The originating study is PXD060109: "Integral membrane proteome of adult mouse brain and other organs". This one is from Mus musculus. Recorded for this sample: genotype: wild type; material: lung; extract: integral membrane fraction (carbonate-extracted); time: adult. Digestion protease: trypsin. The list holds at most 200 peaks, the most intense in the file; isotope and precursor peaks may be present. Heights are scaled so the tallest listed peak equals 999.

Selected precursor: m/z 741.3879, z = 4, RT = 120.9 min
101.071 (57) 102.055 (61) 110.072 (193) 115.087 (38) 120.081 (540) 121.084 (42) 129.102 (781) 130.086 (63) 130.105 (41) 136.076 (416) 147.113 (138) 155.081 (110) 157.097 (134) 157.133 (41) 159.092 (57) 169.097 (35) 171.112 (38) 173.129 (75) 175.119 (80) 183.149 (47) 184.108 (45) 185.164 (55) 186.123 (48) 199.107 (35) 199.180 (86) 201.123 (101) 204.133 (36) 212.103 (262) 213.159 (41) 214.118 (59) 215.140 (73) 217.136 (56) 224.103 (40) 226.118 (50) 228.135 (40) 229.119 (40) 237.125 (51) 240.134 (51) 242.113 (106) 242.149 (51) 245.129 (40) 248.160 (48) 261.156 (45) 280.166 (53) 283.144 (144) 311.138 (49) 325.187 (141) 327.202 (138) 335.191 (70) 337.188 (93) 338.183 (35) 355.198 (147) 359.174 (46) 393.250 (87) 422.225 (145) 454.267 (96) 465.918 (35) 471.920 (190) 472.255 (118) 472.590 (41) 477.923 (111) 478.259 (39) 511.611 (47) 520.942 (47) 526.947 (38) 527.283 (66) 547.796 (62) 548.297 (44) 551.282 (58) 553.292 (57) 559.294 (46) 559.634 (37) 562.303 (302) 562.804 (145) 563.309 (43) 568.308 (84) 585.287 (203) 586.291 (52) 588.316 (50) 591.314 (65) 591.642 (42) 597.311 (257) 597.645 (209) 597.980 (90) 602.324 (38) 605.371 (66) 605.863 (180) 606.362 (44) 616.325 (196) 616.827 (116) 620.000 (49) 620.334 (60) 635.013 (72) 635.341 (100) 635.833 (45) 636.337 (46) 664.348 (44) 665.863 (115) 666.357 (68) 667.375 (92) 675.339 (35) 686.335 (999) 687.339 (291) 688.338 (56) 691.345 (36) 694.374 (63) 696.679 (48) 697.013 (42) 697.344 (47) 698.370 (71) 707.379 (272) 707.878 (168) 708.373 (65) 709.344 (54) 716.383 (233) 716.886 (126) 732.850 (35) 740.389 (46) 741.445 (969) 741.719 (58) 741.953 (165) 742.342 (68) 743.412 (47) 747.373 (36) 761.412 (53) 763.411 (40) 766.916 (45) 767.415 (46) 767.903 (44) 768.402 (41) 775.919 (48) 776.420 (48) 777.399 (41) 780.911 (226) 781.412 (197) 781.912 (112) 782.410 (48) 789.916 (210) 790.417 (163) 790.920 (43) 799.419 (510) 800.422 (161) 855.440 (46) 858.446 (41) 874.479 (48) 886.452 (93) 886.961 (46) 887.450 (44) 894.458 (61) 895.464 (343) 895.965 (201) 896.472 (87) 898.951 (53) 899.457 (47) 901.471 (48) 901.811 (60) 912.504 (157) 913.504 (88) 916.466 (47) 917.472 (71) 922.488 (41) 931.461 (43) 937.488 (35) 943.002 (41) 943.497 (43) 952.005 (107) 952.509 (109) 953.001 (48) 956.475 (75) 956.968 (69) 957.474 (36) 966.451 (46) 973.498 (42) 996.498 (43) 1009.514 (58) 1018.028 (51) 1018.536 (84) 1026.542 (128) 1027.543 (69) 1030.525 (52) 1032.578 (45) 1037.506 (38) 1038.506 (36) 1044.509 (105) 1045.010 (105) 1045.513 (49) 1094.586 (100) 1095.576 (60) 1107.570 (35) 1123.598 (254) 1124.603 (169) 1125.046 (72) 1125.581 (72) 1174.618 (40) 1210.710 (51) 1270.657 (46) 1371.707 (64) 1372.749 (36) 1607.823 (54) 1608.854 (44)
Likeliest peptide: [+57.0215]-GVPGSIVNVSSMVAHVTFPNLITYSSTK
Reliability: medium
Close rivals: nothing close
Neutral mass: 2961.522 Da
Fragment assignments: 686.335: y6, 129.102: y1-H2O, 120.081: immonium F, 799.419: y7, 136.076: immonium Y, 562.303: y10²⁺, 687.339: y6+i, 212.103: internal PN, 1123.598: y10, 585.287: y5, 110.072: immonium H, 1124.603: y10+i, 800.422: y7+i, 912.504: y8, 355.198: internal PGSI, 422.225: y4, 562.804: y10²⁺+i, 325.187: internal PNL, 327.202: internal IVN, 147.113: y1, 1026.542: y9, 472.255: internal FPNL, 155.081: internal PG, 242.113: internal PGS, 201.123: internal SI, 454.267: internal PGSIV, 667.375: b7, 913.504: y8+i, 568.308: b6, 173.129: internal SI-CO, 215.140: internal IT, 335.191: y3, 1027.543: y9+i, 1371.707: y12, 130.086: y1-NH3, 214.118: b2, 1009.514: y9-NH3, 159.092: y3-H2O²⁺, 553.292: y10-H2O²⁺, 688.338: y6+2i, 185.164: internal IV-CO, 586.291: y5+i, 186.123: a2, 248.160: y2, 636.337: y11²⁺+i, 1270.657: y11, 359.174: internal FPN, 635.833: y11²⁺, 184.108: internal PN-CO, 563.309: y10²⁺+2i, 121.084: immonium F+i, 213.159: internal IV, 130.105: y1-H2O+i, 224.103: internal PGS-H2O, 763.411: b8-H2O, 245.129: internal FP, 228.135: internal NL, 171.112: internal VA, 338.183: internal HVT